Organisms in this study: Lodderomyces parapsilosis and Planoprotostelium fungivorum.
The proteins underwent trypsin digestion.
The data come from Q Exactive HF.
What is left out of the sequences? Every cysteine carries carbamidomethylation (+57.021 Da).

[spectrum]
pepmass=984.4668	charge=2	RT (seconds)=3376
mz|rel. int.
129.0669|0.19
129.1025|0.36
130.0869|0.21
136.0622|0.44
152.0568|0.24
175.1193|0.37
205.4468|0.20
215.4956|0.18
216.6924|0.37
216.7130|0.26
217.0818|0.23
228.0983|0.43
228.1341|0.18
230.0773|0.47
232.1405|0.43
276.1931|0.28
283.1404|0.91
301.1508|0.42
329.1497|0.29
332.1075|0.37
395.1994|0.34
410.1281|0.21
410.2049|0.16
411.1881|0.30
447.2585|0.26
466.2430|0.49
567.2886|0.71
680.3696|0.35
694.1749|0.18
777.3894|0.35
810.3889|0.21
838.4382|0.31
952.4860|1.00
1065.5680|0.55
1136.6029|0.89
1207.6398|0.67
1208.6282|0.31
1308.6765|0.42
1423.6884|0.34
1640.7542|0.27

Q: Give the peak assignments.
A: y1 (175.1193), y2 (232.1405), y3 (395.1994), y4 (466.2430), y5 (567.2886), y6 (680.3696), y8 (838.4382), y9 (952.4860), y10 (1065.5680), y11 (1136.6029), y12 (1207.6398), y13 (1308.6765), b3 (230.0773), b4 (329.1497), a4 (301.1508), internal TD (217.0818), internal IN (228.1341), internal TDD (332.1075)

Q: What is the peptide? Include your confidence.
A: GDGVTDDTAAINSAITAYGR
Confidence: near certain

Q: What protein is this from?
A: Rhamnogalacturonase A/B/Epimerase-like pectate lyase domain-containing protein (PROFUN_05627, A0A2P6MUI7, Planoprotostelium fungivorum), residues 435 to 454.